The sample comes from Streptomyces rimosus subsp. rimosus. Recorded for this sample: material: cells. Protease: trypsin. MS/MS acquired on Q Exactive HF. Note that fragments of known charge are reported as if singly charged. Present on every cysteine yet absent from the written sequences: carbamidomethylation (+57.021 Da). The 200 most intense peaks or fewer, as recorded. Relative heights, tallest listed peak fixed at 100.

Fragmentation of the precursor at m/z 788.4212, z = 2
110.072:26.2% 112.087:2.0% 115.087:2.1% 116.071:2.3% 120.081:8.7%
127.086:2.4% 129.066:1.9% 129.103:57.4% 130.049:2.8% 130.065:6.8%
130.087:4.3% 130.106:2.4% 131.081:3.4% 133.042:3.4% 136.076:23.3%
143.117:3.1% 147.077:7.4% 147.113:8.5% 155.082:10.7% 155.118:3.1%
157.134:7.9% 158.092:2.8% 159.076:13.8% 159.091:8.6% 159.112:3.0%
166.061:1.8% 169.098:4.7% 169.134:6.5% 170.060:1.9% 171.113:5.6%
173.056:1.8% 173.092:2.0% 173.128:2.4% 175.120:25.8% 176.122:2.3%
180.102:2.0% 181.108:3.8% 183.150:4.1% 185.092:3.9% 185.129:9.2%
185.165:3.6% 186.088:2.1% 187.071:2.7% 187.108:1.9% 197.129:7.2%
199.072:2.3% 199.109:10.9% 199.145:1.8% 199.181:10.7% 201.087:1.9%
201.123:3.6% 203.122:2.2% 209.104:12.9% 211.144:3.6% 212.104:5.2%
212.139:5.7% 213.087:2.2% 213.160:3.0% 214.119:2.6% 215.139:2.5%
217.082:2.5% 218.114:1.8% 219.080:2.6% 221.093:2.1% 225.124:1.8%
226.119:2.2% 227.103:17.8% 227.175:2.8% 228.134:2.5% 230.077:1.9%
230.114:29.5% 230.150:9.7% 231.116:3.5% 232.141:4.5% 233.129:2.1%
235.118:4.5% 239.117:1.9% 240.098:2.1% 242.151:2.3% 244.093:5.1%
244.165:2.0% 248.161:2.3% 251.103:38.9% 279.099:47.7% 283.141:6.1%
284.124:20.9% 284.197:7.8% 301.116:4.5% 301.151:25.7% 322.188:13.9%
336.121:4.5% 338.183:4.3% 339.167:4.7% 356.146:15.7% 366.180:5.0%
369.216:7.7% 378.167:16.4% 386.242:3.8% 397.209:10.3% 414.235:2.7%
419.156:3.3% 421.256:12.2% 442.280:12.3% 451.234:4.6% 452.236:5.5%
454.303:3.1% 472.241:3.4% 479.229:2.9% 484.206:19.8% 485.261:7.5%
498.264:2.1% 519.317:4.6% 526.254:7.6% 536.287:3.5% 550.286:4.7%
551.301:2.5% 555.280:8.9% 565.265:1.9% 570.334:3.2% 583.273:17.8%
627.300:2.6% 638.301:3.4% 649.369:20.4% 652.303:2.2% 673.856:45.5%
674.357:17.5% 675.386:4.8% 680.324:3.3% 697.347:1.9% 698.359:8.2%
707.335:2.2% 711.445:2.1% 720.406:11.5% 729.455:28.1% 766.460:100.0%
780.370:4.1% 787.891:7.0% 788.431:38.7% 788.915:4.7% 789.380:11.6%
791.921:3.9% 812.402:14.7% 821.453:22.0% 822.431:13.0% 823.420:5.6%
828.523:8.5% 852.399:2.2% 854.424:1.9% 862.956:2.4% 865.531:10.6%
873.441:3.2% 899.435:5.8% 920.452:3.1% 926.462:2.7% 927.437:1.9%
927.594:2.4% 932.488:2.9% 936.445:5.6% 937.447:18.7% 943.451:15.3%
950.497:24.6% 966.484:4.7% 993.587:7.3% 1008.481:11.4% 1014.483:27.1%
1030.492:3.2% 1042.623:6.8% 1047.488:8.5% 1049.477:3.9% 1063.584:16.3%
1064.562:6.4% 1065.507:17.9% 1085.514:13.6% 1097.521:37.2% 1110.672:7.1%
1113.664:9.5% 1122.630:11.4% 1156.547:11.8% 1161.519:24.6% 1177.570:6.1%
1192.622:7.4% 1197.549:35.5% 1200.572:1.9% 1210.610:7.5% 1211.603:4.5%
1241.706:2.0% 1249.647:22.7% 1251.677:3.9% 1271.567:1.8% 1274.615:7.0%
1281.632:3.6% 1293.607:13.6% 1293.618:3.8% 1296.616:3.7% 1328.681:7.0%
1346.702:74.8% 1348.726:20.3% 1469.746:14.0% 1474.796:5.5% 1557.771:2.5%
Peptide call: TKPGELETALDVFR - confident
Elemental formula: C70H114N18O23; Theoretical neutral mass: 1574.8304 Da; Matched intensity: 22%; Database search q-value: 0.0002; Species: Streptomyces rimosus; Observed mass: 1574.828 Da
Fragment ions:
112.087,imm. R-NH3
120.081,imm. F
158.092,y1-NH3
175.120,y1
176.122,y1 M+1
212.139,b2-H2O
230.150,b2
284.124,internal PGE
322.188,y2
397.209,internal PGEL
421.256,y3
526.254,internal PGELE
536.287,y4
627.300,internal PGELET
649.369,y5
673.856,y12^2
674.357,y12^2 M+1
720.406,y6
821.453,y7
932.488,y8-H2O
950.497,y8
1063.584,y9
1192.622,y10
1249.647,y11
1328.681,y12-H2O
1346.702,y12
1474.796,y13